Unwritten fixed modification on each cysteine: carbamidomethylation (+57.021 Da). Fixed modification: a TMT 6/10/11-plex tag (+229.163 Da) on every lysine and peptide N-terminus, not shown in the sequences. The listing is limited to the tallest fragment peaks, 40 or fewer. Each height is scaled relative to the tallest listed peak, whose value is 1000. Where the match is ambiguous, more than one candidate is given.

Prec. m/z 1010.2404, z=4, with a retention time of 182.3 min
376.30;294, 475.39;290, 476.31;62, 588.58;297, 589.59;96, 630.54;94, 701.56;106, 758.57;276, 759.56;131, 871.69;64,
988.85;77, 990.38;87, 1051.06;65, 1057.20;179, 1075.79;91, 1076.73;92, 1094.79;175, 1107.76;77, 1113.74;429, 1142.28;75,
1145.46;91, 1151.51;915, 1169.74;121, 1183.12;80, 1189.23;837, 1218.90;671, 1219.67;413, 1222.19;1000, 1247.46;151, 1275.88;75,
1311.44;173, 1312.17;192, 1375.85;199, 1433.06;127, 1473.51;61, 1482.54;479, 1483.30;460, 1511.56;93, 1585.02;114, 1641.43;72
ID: GTGCEPEEAVMIGDDCRDDVGGAQDVGM[+15.9949]LGILVK, probability 90%
Elemental formula: C161[13C]8H279N43[15N]2O60S4
Monoisotopic mass: 4036.9256 Da
Mass error: +1.7 ppm
Protein match: Haloacid dehalogenase-like hydrolase domain-containing protein 2 (HDHD2, Q9H0R4)
Species: Homo sapiens
Fragment matches: 376.30 (y_1); 475.39 (y_2); 588.58 (y_3); 701.56 (y_4); 758.57 (y_5); 871.69 (y_6); 1075.79 (y_8); 1145.46 (y_30+++); 630.54 (b_10++); 1218.90 (b_20++); 1247.46 (b_21++); 1275.88 (b_22++); 1311.44 (b_23++); 1433.06 (b_25++); 1482.54 (b_26++); 1585.02 (y_14-H2O); 476.31 (y_2 13C); 589.59 (y_3 13C); 759.56 (y_5 13C)

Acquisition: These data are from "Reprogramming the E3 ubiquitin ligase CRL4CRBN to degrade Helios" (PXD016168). Source species: Homo sapiens. Sample conditions: run type: fraction series; strain: Jurkat; material: cells; health: T-cell acute lymphoblastic leukemia cell line; time: 4 hours; tmt channels: vehicle (DMSO) x3, ALV1 1 µM, ALV2 1 µM; fraction: 19. Cleaved with trypsin. The spectra come from Orbitrap Fusion Lumos, and fragmentation was by CID. Expect fragment mass errors of up to 0.5 m/z.